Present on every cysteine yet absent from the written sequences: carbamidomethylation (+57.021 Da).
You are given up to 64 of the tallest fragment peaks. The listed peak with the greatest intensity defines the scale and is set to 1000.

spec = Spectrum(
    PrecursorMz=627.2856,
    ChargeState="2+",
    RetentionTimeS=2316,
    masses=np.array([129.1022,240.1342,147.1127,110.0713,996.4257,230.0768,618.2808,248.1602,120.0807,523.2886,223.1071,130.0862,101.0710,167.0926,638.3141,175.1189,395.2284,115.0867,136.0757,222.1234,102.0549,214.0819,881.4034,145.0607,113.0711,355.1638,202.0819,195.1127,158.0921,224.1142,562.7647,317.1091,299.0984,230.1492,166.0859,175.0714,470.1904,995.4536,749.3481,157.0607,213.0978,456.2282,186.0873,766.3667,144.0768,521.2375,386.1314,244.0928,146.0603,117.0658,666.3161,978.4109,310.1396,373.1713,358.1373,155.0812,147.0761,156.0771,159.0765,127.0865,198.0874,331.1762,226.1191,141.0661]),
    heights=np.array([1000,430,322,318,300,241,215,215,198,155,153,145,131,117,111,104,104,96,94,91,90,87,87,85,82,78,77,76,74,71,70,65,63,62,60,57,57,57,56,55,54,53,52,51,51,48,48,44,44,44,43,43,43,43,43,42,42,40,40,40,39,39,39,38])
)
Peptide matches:
1. EKDDQDGAFTK - 99%
Modifications: none
Molecular formula: C52H80N14O22
Calculated monoisotopic mass: 1252.5572 Da
Precursor error: -0.4 ppm
Explained intensity: 57%
Protein's organism: Homo sapiens
Fragment assignments: 147.1127 (y(1)+ +K); 248.1602 (y(2)+ +T); 395.2284 (y(3)+ +F); 523.2886 (y(5)+ +GA); 638.3141 (y(6)+ +D); 766.3667 (y(7)+ +Q); 881.4034 (y(8)+ +D); 996.4257 (y(9)+ +D); 562.7647 (y(10)++ +K); 373.1713 (b(3)+ +EKD); 129.1022 (y(1)-H2O+); 130.0862 (y(1)-NH3+); 749.3481 (y(7)-NH3+); 978.4109 (y(9)-H2O+); 240.1342 (b(2)-H2O+); 355.1638 (b(3)-H2O+); 470.1904 (b(4)-H2O+); 102.0549 (a(1)+); 230.1492 (a(2)+); 618.2808 (prec-H2O++); 244.0928 (int DQ); 101.0710 (Imm-Q); 120.0807 (Imm-F)

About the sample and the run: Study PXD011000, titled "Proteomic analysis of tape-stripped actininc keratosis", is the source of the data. Species: Homo sapiens. Experimental condition: material: skin stratum corneum (tape strip); clinical group: actinic keratosis lesion. Peptides were generated by digestion with trypsin. For these measurements the instrument was Q Exactive and fragmentation was done by HCD.